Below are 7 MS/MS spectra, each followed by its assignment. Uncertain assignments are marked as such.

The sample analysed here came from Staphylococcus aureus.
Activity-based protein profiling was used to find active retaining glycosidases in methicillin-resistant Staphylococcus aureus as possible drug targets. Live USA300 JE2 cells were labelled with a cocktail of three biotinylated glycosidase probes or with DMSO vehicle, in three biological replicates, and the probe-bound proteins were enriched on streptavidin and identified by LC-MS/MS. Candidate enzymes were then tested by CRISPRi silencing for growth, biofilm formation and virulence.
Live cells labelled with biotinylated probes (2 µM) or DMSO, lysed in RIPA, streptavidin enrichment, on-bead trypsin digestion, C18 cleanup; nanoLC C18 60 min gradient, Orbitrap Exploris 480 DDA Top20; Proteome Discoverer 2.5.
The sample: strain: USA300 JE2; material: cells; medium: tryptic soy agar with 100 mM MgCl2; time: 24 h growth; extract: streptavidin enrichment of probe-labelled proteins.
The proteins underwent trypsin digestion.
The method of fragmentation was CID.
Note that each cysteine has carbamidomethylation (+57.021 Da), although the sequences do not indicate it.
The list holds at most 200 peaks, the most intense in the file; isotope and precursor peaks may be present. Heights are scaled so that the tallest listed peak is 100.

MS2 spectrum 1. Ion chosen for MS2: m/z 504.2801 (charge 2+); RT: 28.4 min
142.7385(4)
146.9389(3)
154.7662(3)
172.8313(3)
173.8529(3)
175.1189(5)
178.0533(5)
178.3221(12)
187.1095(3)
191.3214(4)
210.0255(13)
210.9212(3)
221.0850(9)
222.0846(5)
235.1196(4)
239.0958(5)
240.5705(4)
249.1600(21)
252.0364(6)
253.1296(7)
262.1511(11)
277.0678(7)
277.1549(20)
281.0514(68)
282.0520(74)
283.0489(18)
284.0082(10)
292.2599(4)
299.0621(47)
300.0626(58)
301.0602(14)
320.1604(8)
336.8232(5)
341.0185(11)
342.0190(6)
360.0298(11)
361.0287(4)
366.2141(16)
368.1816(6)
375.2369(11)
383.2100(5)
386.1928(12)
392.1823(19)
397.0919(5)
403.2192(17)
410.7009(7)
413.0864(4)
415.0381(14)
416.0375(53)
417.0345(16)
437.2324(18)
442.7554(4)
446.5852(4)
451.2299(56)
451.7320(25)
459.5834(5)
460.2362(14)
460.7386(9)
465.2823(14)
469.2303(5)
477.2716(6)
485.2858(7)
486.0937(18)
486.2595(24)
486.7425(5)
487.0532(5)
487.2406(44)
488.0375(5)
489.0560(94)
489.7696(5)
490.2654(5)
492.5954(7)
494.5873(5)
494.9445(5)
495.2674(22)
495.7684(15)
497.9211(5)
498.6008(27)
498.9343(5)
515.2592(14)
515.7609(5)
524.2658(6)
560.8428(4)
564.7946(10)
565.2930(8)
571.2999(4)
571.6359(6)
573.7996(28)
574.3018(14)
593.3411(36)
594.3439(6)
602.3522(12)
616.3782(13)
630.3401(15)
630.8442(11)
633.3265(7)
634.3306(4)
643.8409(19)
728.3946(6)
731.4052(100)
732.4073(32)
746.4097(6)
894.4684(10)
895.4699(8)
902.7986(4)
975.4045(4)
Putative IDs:
- IYDLQLSR (confidence 99%)
Modified residues: none
Matched peaks: y1 = 175.1189, a2 = 249.1600, y2 = 262.1511, b2 = 277.1549, y3 = 375.2369, b3 = 392.1823, y4-H2O = 485.2858, y5 = 616.3782, b5 = 633.3265, b5 M+1 = 634.3306, b6-H2O = 728.3946, y6 = 731.4052, y6 M+1 = 732.4073, b6 = 746.4097, y7 = 894.4684, y7 M+1 = 895.4699

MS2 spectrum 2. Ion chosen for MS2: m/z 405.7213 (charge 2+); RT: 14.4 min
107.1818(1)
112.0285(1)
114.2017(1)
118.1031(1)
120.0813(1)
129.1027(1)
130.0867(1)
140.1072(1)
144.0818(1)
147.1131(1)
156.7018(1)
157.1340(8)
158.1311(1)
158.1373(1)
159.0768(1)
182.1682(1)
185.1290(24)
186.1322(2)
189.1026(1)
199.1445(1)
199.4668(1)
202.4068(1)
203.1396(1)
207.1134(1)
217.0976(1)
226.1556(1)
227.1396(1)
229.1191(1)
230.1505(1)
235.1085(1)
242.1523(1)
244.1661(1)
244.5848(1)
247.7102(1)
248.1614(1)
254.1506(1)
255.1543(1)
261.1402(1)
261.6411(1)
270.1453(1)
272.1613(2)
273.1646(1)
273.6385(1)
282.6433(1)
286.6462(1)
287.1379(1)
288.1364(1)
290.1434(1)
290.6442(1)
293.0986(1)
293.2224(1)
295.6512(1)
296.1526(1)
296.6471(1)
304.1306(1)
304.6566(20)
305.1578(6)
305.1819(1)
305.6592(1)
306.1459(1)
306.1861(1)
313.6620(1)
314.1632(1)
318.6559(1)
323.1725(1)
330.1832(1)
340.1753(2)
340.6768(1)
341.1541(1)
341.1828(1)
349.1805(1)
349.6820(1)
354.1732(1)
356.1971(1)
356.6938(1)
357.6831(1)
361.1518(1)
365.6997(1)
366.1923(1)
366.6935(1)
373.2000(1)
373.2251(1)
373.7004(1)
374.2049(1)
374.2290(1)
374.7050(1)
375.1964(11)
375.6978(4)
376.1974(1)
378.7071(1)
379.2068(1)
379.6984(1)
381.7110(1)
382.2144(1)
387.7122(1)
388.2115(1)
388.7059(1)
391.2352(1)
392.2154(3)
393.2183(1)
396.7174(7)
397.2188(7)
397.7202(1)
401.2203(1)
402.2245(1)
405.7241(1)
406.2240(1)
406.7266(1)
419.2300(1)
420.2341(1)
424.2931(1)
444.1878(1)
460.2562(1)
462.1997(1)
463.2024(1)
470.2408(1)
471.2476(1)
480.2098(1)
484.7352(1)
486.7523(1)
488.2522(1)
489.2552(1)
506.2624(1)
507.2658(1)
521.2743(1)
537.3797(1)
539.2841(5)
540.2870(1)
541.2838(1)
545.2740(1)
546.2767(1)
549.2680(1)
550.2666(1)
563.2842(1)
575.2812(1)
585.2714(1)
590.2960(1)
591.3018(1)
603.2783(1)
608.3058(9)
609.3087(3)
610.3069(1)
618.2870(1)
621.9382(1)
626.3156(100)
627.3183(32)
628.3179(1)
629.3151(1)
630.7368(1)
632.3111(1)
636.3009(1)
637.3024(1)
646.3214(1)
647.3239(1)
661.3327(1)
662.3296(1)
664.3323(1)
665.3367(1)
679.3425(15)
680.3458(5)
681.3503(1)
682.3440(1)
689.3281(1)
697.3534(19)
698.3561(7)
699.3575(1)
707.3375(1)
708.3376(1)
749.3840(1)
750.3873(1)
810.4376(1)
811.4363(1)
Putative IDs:
- IASFSGTK (confidence 99%)
Modified residues: none
Matched peaks: immonium F = 120.0813, y1-H2O = 129.1027, y1-NH3 = 130.0867, y1 = 147.1131, a2 = 157.1340, a2 M+1 = 158.1373, internal AS = 159.0768, b2 = 185.1290, b2 M+1 = 186.1322, internal SF-CO = 207.1134, internal SF-H2O = 217.0976, y2-H2O = 230.1505, internal SF = 235.1085, a3 = 244.1661, y2 = 248.1614, b3-H2O = 254.1506, b3-H2O M+1 = 255.1543, y5-H2O 2+ = 261.1402, y5-H2O 2+ M+1 = 261.6411, y5 2+ = 270.1453, b3 = 272.1613, b3 M+1 = 273.1646, internal ASF-H2O = 288.1364, y6-H2O 2+ = 304.6566, y6-H2O 2+ M+1 = 305.1578, y3 = 305.1819, y6-H2O 2+ M+2 = 305.6592, internal ASF = 306.1459, y3 M+1 = 306.1861, y6 2+ = 313.6620, y6 2+ M+1 = 314.1632, y7-H2O 2+ = 340.1753, y7-H2O 2+ M+1 = 340.6768, y7 2+ = 349.1805, y7 2+ M+1 = 349.6820, y4-H2O = 374.2049, a4 = 391.2352, y4 = 392.2154, y4 M+1 = 393.2183, prec-H2O 2+ = 396.7174, prec-H2O 2+ M+1 = 397.2188, prec-H2O 2+ M+2 = 397.7202, b4-H2O = 401.2203, b4-H2O M+1 = 402.2245, prec 2+ = 405.7241, b4 = 419.2300, b4 M+1 = 420.2341, b5-H2O = 488.2522, b5-H2O M+1 = 489.2552, b5 = 506.2624, b5 M+1 = 507.2658, y5-H2O = 521.2743, y5 = 539.2841, y5 M+1 = 540.2870, b6-H2O = 545.2740, b6-H2O M+1 = 546.2767, b6 = 563.2842, y6-H2O = 608.3058, y6-H2O M+1 = 609.3087, y6-H2O M+2 = 610.3069, y6 = 626.3156, y6 M+1 = 627.3183, y6 M+2 = 628.3179, b7-H2O = 646.3214, b7-H2O M+1 = 647.3239, b7 = 664.3323, b7 M+1 = 665.3367, y7-H2O = 679.3425, y7-H2O M+1 = 680.3458, y7-H2O M+2 = 681.3503, y7 = 697.3534, y7 M+1 = 698.3561, y7 M+2 = 699.3575, prec = 810.4376, prec M+1 = 811.4363

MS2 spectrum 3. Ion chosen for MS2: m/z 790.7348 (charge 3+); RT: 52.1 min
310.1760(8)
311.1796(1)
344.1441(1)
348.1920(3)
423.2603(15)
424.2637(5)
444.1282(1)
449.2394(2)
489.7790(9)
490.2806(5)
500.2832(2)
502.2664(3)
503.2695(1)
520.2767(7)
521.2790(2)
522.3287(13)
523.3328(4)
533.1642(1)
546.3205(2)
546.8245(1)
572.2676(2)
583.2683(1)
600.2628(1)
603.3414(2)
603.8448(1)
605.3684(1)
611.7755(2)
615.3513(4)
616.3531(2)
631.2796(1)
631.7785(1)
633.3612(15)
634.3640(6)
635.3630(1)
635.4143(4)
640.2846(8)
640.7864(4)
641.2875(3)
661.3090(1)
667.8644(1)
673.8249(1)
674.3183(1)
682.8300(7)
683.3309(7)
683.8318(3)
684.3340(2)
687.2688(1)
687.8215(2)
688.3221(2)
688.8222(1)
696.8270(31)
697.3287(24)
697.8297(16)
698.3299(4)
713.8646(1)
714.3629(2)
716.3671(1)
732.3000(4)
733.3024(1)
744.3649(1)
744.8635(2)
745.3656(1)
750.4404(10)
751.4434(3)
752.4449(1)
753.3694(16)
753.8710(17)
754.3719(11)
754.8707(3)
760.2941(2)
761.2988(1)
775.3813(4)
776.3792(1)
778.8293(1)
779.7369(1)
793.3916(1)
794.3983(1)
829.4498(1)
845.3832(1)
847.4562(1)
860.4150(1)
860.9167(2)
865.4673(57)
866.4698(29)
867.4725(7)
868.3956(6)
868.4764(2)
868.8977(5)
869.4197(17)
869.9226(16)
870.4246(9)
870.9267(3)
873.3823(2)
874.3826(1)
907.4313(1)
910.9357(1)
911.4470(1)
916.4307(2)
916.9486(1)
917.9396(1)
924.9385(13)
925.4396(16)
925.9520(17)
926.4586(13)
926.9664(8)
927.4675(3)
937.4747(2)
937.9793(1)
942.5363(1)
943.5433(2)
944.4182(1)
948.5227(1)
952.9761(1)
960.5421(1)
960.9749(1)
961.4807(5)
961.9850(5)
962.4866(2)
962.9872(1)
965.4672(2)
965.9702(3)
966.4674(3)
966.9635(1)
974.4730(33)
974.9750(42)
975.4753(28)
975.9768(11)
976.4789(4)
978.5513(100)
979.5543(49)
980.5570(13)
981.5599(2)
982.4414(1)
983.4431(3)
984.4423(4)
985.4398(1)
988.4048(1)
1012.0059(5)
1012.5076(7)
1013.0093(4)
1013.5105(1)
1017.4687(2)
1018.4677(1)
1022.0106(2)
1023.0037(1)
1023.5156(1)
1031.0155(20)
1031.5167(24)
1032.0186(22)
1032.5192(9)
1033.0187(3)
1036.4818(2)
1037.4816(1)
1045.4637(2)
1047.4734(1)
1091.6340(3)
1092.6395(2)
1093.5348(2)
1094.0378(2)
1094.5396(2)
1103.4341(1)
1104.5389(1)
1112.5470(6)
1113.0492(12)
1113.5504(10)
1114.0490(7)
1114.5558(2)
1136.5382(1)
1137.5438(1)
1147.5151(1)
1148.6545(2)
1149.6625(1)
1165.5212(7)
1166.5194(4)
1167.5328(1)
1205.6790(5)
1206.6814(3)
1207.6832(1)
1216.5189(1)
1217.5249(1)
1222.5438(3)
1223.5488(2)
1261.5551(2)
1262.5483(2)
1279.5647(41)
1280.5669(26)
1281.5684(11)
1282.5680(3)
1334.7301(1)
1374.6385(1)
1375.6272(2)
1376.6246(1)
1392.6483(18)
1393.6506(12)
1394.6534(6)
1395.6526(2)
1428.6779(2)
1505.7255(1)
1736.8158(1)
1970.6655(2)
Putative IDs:
- ALYTALCNEEGGIIDDLVIYK (confidence 99%)
Modified residues: only the fixed ones
Matched peaks: y2 = 310.1760, y2 M+1 = 311.1796, internal IDD = 344.1441, b3 = 348.1920, y3 = 423.2603, y3 M+1 = 424.2637, b4 = 449.2394, y8 2+ = 489.7790, y8 2+ M+1 = 490.2806, b5-H2O = 502.2664, b5-H2O M+1 = 503.2695, b5 = 520.2767, b5 M+1 = 521.2790, y4 = 522.3287, y4 M+1 = 523.3328, internal CNEE = 533.1642, y9 2+ = 546.3205, y9 2+ M+1 = 546.8245, y11 2+ = 603.3414, y11 2+ M+1 = 603.8448, a6 = 605.3684, b6-H2O = 615.3513, b6-H2O M+1 = 616.3531, b6 = 633.3612, b6 M+1 = 634.3640, b6 M+2 = 635.3630, y5 = 635.4143, y12 2+ = 667.8644, y6 = 750.4404, y6 M+1 = 751.4434, y6 M+2 = 752.4449, b7-H2O = 775.3813, b7-H2O M+1 = 776.3792, b7 = 793.3916, b7 M+1 = 794.3983, y7-H2O = 847.4562, y15-H2O 2+ = 860.4150, y15-NH3 2+ = 860.9167, y7 = 865.4673, y7 M+1 = 866.4698, y7 M+2 = 867.4725, y7 M+3 = 868.4764, y15 2+ = 869.4197, y15 2+ M+1 = 869.9226, y15 2+ M+2 = 870.4246, y15 2+ M+3 = 870.9267, b8 = 907.4313, y17-NH3 2+ = 952.9761, y8-H2O = 960.5421, y17 2+ = 961.4807, y17 2+ M+1 = 961.9850, y17 2+ M+2 = 962.4866, y17 2+ M+3 = 962.9872, y8 = 978.5513, y8 M+1 = 979.5543, y8 M+2 = 980.5570, y8 M+3 = 981.5599, y18 2+ = 1012.0059, y18 2+ M+1 = 1012.5076, y18 2+ M+2 = 1013.0093, y18 2+ M+3 = 1013.5105, b9 = 1036.4818, b9 M+1 = 1037.4816, y9 = 1091.6340, y9 M+1 = 1092.6395, y19 2+ = 1093.5348, y19 2+ M+1 = 1094.0378, y19 2+ M+2 = 1094.5396, b10-H2O = 1147.5151, y10 = 1148.6545, y10 M+1 = 1149.6625, b10 = 1165.5212, b10 M+1 = 1166.5194, b10 M+2 = 1167.5328, y11 = 1205.6790, y11 M+1 = 1206.6814, y11 M+2 = 1207.6832, b11 = 1222.5438, b11 M+1 = 1223.5488, b12-H2O = 1261.5551, b12-H2O M+1 = 1262.5483, b12 = 1279.5647, b12 M+1 = 1280.5669, b12 M+2 = 1281.5684, b12 M+3 = 1282.5680, y12 = 1334.7301, b13-H2O = 1374.6385, b13-NH3 = 1375.6272, b13-NH3 M+1 = 1376.6246, b13 = 1392.6483, b13 M+1 = 1393.6506, b13 M+2 = 1394.6534, b13 M+3 = 1395.6526, b14 = 1505.7255

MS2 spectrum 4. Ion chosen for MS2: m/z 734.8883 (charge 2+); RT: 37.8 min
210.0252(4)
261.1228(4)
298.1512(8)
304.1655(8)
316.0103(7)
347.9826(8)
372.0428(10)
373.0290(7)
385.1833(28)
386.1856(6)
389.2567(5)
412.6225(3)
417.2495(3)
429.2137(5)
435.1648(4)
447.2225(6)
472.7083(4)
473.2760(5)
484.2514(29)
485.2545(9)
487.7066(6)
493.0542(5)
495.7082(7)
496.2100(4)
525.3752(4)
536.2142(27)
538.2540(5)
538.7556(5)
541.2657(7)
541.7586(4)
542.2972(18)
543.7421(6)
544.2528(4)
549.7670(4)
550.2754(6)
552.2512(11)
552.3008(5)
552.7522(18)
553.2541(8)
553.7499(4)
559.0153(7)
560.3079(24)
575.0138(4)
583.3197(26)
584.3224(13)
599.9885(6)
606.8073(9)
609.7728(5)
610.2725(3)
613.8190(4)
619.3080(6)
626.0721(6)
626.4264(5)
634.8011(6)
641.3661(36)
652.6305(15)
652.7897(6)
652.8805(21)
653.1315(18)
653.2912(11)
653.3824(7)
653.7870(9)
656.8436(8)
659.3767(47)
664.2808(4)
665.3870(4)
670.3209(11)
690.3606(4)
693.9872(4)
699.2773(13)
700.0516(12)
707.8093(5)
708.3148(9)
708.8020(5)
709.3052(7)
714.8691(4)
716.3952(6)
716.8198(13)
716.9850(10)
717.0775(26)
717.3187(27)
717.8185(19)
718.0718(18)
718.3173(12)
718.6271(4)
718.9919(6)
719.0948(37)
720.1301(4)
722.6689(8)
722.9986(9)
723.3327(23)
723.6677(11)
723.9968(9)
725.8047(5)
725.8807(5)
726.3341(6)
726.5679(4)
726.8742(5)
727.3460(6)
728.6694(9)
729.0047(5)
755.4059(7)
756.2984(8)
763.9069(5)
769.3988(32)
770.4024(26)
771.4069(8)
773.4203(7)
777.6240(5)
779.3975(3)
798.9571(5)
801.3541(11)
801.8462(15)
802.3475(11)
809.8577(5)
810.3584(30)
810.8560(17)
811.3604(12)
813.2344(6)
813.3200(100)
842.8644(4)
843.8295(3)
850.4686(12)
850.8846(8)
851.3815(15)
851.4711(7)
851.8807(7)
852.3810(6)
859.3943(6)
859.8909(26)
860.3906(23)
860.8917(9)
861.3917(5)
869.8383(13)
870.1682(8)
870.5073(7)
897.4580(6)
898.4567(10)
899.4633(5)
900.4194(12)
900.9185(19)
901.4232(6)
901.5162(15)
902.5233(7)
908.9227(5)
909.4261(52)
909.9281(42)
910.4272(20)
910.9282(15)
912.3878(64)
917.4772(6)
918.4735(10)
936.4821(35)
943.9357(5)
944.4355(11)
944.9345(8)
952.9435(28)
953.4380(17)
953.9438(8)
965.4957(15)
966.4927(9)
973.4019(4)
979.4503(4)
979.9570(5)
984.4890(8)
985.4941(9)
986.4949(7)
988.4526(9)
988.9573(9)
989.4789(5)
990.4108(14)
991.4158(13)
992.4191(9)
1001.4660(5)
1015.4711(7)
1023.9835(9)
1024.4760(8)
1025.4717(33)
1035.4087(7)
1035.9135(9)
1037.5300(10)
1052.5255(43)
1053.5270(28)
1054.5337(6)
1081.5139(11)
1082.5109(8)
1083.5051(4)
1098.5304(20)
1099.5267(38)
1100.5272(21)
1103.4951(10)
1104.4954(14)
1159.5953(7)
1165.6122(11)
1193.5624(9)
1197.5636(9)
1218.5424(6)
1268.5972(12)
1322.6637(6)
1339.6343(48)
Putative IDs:
- VGFISDGQIELYK (confidence 90%)
Modified residues: none
Matched peaks: b3 = 304.1655, a4 = 389.2567, b4 = 417.2495, y4 = 552.3008, b6 = 619.3080, y11 2+ = 656.8436, y5 = 665.3870, prec-H2O 2+ = 725.8807, y7 = 850.4686, y7 M+1 = 851.4711, b9 = 917.4772, y8 = 965.4957, y8 M+1 = 966.4927, y9 = 1052.5255, y9 M+1 = 1053.5270, y9 M+2 = 1054.5337, b11 = 1159.5953, y10 = 1165.6122, b12 = 1322.6637

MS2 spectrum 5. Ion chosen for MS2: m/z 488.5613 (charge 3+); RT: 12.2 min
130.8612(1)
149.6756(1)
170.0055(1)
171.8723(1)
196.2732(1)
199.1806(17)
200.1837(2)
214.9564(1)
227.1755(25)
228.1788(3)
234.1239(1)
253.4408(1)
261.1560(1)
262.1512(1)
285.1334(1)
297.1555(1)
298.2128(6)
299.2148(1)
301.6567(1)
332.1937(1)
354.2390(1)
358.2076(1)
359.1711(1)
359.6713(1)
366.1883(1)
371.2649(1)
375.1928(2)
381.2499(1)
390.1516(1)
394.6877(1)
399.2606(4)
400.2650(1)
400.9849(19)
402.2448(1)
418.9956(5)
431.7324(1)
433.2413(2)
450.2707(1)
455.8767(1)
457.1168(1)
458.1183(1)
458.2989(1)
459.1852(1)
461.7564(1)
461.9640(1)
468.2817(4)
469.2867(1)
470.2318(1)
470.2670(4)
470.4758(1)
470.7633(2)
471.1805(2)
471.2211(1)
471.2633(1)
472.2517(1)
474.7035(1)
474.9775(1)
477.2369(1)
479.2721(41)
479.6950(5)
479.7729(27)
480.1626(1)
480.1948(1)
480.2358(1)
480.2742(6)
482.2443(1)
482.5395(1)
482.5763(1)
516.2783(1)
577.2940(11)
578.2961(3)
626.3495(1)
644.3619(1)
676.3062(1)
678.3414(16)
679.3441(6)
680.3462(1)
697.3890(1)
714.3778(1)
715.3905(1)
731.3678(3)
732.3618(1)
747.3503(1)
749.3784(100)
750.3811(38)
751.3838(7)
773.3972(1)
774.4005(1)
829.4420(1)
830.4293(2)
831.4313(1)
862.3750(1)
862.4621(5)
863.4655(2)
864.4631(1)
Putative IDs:
- HDHVLDACSAPGGK (confidence 60%)
Matched peaks: y3 = 261.1560, b5 2+ = 301.6567, y4 = 358.2076, b6 2+ = 359.1711, b6 2+ M+1 = 359.6713, b3 = 390.1516, b7 2+ = 394.6877, b8 2+ = 474.7035, y6 = 516.2783, y7 = 676.3062, y8 = 747.3503, y9 = 862.3750

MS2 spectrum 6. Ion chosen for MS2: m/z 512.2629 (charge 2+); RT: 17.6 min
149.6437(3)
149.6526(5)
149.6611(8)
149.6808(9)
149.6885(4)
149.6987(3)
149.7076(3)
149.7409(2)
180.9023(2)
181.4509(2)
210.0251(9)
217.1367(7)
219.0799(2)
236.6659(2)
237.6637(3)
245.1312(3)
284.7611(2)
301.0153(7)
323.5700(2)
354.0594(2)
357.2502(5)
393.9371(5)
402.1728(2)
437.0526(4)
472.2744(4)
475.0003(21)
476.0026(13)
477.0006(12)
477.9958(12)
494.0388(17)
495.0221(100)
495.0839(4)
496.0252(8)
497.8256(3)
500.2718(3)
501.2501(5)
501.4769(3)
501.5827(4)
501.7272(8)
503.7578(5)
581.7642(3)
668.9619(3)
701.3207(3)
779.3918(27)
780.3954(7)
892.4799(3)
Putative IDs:
- MIYETAPAK (confidence 90%)
Modified residues: none
Matched peaks: a2 = 217.1367, b2 = 245.1312, prec-NH3 2+ = 503.7578, y7 = 779.3918, y7 M+1 = 780.3954, y8 = 892.4799

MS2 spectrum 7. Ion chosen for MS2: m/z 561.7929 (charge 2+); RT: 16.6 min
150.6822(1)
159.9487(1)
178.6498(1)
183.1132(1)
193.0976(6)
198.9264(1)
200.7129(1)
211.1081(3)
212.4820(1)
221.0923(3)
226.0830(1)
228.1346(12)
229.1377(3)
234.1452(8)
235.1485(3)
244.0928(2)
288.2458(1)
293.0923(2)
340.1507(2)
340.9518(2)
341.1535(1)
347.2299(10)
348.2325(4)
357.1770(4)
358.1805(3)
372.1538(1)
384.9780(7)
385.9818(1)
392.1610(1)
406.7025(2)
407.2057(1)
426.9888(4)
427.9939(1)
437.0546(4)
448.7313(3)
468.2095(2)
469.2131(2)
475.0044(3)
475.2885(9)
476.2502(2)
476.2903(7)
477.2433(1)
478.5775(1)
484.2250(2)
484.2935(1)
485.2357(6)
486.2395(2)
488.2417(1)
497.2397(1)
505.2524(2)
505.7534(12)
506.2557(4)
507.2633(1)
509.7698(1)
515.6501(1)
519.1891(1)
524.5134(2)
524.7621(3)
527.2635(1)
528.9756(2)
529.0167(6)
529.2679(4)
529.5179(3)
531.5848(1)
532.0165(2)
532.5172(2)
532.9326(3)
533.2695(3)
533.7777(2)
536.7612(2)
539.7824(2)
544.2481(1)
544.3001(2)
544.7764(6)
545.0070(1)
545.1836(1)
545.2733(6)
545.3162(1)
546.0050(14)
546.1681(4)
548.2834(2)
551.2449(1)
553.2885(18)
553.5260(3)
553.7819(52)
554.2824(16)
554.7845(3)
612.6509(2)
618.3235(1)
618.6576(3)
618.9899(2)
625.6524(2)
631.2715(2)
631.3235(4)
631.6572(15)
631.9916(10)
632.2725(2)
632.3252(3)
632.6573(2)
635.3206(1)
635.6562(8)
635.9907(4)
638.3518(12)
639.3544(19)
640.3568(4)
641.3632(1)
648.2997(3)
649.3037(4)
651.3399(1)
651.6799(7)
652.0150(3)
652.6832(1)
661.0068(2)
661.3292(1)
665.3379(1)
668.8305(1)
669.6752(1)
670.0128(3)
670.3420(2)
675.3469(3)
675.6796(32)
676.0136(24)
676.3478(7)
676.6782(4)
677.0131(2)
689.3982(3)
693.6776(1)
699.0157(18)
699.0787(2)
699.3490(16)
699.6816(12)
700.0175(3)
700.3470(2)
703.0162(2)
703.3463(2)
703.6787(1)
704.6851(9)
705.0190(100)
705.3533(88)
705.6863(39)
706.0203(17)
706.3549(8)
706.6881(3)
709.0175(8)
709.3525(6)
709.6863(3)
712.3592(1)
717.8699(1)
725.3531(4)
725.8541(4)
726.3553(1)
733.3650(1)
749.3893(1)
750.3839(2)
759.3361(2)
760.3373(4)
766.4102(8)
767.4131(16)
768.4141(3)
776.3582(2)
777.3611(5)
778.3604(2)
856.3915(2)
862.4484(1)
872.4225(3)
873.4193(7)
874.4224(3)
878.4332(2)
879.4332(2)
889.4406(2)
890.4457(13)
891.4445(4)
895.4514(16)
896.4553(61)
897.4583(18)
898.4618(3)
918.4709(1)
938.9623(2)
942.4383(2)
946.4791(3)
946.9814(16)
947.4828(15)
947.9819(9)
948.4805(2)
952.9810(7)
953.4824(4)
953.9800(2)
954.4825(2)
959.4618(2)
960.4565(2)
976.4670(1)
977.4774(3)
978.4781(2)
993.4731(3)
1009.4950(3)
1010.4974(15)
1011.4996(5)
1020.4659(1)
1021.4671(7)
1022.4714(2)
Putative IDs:
- INEQYQISK (confidence 90%)
Modified residues: none
Matched peaks: b2-NH3 = 211.1081, b2 = 228.1346, b2 M+1 = 229.1377, y2 = 234.1452, y2 M+1 = 235.1485, b3-NH3 = 340.1507, b3-NH3 M+1 = 341.1535, y3 = 347.2299, y3 M+1 = 348.2325, b3 = 357.1770, b4-NH3 = 468.2095, y4 = 475.2885, b4 = 485.2357, b4 M+1 = 486.2395, y8 2+ = 505.2524, b5-NH3 = 631.2715, y5 = 638.3518, b5 = 648.2997, y6-NH3 = 749.3893, b6-NH3 = 759.3361, y6 = 766.4102, b6 = 776.3582, b7-NH3 = 872.4225, y7-NH3 = 878.4332, y7-NH3 M+1 = 879.4332, b7 = 889.4406, y7 = 895.4514, a8 = 948.4805, b8 = 976.4670, y8 = 1009.4950